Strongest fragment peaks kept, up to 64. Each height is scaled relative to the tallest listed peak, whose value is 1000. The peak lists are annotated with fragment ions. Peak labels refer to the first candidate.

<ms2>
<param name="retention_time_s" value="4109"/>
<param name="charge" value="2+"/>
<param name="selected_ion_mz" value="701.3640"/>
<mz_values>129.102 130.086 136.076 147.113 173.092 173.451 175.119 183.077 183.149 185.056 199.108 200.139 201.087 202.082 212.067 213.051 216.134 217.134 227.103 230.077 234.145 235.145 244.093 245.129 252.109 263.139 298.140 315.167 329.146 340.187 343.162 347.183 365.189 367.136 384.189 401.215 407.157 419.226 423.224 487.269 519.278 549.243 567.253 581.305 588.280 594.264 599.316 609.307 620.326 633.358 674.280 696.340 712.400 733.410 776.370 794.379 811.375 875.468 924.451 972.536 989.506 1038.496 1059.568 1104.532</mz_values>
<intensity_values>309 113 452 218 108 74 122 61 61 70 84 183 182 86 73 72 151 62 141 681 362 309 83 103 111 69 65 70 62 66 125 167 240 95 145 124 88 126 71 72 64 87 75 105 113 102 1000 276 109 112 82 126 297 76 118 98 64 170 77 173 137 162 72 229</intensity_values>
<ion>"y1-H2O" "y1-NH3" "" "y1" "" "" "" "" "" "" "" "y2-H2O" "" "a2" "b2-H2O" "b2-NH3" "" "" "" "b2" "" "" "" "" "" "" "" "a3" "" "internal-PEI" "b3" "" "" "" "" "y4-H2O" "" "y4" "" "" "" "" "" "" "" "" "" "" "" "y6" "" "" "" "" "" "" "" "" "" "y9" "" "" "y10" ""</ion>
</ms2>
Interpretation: DNISPEITISNAK (confidence 99%)
Calculated monoisotopic mass: 1400.7147 Da
Matched intensity: 27%
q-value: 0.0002
From protein: Autotransporter beta-domain protein (HMPREF0397_0488, D5RBA3)
Protein's organism: Fusobacterium nucleatum
Likely interfering peptide: NLHNDISPFMSK (2+, m/z 701.85): 234.145 -> y2; 594.264 -> b5; 609.307 -> y5; 696.340 -> y6; 794.379 -> b7; 924.451 -> y8; 1038.496 -> b9

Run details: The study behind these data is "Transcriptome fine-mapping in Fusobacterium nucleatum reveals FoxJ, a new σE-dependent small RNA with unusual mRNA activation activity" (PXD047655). Species of origin: Fusobacterium nucleatum subsp. nucleatum ATCC 23726. Conditions of this sample: strain: ATCC 23726; material: cells; genome: NZ_CP028109.1. Enzyme: trypsin. MS instrument: Orbitrap Fusion | fragmentation: HCD.